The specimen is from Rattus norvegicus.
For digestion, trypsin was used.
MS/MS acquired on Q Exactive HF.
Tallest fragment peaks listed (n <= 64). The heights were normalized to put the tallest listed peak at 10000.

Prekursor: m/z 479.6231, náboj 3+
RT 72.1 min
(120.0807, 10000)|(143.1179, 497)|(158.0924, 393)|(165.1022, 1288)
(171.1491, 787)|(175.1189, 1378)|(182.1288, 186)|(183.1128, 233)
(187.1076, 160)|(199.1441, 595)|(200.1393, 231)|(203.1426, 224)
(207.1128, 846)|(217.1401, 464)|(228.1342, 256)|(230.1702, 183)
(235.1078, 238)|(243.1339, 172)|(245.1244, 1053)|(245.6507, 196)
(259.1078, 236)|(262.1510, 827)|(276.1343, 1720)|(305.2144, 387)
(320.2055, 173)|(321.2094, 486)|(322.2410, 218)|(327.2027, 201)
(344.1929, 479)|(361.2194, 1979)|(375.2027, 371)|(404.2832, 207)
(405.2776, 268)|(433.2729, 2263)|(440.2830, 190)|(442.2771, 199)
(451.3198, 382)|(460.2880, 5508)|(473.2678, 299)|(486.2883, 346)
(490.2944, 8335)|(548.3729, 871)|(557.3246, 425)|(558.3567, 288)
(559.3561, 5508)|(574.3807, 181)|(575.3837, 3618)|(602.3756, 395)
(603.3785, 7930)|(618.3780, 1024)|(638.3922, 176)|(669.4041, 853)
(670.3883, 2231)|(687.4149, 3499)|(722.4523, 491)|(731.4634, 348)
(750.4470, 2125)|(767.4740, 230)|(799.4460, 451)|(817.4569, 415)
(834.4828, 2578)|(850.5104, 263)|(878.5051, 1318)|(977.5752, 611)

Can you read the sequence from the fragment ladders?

The precursor at m/z 479.6231 with charge 3+ has a neutral mass of 1435.847 Da.

Take water plus a proton (19.018) as the start and read the y series from the C-terminus:
y1 175.1189: +156.1011 = R
y2 262.1510: +87.0321 = S
y3 361.2194: +99.0684 = V
y4 460.2880: +99.0686 = V
y5 559.3561: +99.0681 = V
y6 687.4149: +128.0588 = Q
y7 834.4828: +147.0679 = F
Beyond the last y ion, up to the whole peptide (MH+): 602.37 = a stretch of undetermined residues

Reading the b ions from the N-terminus, with a proton (1.007) as the start:
b1 433.2729: +432.2656 = Q with the terminal +304.21
b2 490.2944: +57.0215 = G
b3 603.3785: +113.0841 = L/I
b4 750.4470: +147.0685 = F
b5 878.5051: +128.0581 = Q
b6 977.5752: +99.0701 = V

The peptide comes out as (+304.21)-QGIFQVVVSR, calculated mass 1435.847 Da. These steps cannot tell L from I.

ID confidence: very high, 99%
Assignments:
m/z 120.0807: F immonium
m/z 490.2944: b2
m/z 603.3785: b3
m/z 460.2880: y4
m/z 559.3561: y5
m/z 575.3837: a3
m/z 687.4149: y6
m/z 834.4828: y7
m/z 433.2729: b1
m/z 670.3883: y6-NH3
m/z 750.4470: b4
m/z 361.2194: y3
m/z 276.1343: FQ internal
m/z 175.1189: y1
m/z 878.5051: b5
m/z 245.1244: y2-NH3
m/z 669.4041: y6-H2O
m/z 262.1510: y2
m/z 171.1491: VV-CO internal
m/z 977.5752: b6
m/z 199.1441: VV internal
m/z 722.4523: a4
m/z 344.1929: y3-NH3
m/z 817.4569: y7-NH3
m/z 158.0924: y1-NH3
m/z 305.2144: tag ion
m/z 375.2027: FQV internal
m/z 473.2678: b2-NH3
m/z 405.2776: a1
m/z 850.5104: a5
m/z 228.1342: QV internal
m/z 200.1393: QV-CO internal
m/z 327.2027: QVV internal
m/z 442.2771: y4-H2O
m/z 187.1076: VS internal